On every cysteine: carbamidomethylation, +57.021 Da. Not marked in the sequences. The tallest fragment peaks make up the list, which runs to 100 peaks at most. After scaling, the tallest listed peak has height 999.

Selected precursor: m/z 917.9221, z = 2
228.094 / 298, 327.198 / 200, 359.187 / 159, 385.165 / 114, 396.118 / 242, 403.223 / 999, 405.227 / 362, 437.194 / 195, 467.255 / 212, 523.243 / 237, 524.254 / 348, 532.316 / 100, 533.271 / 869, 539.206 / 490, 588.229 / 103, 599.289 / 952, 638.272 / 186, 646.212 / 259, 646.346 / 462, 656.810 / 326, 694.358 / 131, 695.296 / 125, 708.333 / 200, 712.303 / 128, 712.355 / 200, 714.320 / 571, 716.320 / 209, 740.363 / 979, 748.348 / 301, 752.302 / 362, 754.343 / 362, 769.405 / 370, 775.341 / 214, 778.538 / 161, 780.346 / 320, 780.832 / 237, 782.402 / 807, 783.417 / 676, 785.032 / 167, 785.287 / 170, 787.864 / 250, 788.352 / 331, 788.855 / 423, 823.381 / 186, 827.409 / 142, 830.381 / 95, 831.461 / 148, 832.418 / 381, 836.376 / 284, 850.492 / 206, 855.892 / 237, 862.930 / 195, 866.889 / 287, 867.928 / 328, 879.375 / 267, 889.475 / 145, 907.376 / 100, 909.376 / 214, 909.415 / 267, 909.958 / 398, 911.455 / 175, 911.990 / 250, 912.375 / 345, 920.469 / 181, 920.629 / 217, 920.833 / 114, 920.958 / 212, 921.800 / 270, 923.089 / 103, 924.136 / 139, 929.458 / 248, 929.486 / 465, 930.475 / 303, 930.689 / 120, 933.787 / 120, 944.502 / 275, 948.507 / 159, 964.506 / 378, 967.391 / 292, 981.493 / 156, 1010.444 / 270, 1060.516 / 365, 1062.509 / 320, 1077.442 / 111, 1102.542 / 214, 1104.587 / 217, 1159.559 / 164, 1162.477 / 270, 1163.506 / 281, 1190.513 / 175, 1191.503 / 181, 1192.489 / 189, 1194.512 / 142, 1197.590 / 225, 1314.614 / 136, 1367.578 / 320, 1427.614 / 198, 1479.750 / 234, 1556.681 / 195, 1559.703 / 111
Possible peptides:
#1 IFFDDHMFHIEGAQK 0.99
Modified residues: none
Matched intensity: 24%
Bond coverage: 9 of 14
Precursor neutral mass: 1833.830 Da
Stretches of unproven order: I1-F2, I10-E11, G12-K15
Peak identities:
y4	403.22
y10++	599.29
b5	638.27
y11++	656.81
y12++	714.32
b6	775.34
y7	782.40
y13++	787.86
b14-NH3++	836.38
parent-NH3++	909.42
y8-H2O	911.46
y8	929.49
y9	1060.52
b9	1190.51
y10	1197.59
y12	1427.61
y13-H2O	1556.68

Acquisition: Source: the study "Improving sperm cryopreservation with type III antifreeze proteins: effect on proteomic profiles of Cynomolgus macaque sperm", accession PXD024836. Experimental condition: organism: Macaca fascicularis; material: sperm. Proteins were digested with trypsin. Instrument: timsTOF Pro.